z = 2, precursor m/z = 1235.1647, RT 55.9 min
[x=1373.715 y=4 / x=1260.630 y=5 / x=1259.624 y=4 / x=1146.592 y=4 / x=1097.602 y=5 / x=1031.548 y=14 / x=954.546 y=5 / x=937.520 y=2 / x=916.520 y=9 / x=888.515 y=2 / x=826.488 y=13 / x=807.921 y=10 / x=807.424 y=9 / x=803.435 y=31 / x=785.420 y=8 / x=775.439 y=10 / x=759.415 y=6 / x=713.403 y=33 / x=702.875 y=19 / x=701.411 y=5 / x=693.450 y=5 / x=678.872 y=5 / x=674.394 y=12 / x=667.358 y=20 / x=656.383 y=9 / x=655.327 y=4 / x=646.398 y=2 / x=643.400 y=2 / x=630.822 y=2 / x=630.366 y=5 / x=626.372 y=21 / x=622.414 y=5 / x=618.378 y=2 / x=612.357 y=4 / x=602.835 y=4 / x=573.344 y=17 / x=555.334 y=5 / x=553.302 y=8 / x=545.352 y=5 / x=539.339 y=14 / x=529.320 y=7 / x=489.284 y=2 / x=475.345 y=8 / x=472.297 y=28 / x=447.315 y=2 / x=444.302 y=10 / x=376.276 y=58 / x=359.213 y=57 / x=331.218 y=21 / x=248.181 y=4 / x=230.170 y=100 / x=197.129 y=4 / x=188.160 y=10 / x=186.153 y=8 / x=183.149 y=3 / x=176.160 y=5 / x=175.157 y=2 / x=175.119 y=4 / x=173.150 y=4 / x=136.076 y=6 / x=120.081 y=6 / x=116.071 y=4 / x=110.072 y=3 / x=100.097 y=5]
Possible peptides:
1. (tmt)-ELTTEIDNNIE(me)QISSYK(tmt) [probable]
Elemental formula: C102[13C]8H179N23[15N]2O38; Calculated mass: 2468.3052 Da; Mass error: +3.9 ppm; Matched intensity: 71%; Backbone bonds with an ion: 15 of 16; Protein: Keratin, type I cytoskeletal 10 (KRT10, P13645); Protein's organism: Homo sapiens; Measured neutral mass: 2468.315 Da; Order not shown by the fragments: none
Ions assigned:
y1 376.276
y2 539.339
y3 626.372
y4 713.403
y5 826.488
y6 954.546
y7 1097.602
b1 359.213
b2 472.297
b3 573.344
b4 674.394
b5 803.435
b6 916.520
b7 1031.548
b9 1259.624
y6-NH3 937.520
b3-H2O 555.334
b4-H2O 656.383
b5-H2O 785.420
a1 331.218
a2 444.302
a3 545.352
a4 646.398
a5 775.439
immonium Y 136.076
cleaved tag 230.170
b9+i 1260.630

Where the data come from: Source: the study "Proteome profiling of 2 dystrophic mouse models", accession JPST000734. Species sampled: Mus musculus. Conditions of this sample: strain: C57BL/6 background; material: tibialis anterior muscle; health: mixed: healthy and Duchenne muscular dystrophy models; multiplexed genotypes: wild type, mdx, mdx52 (3 mice each); fraction: IEF fraction 23. Peptides were generated by digestion with trypsin. Fragment spectra were generated by HCD and measured on Q Exactive.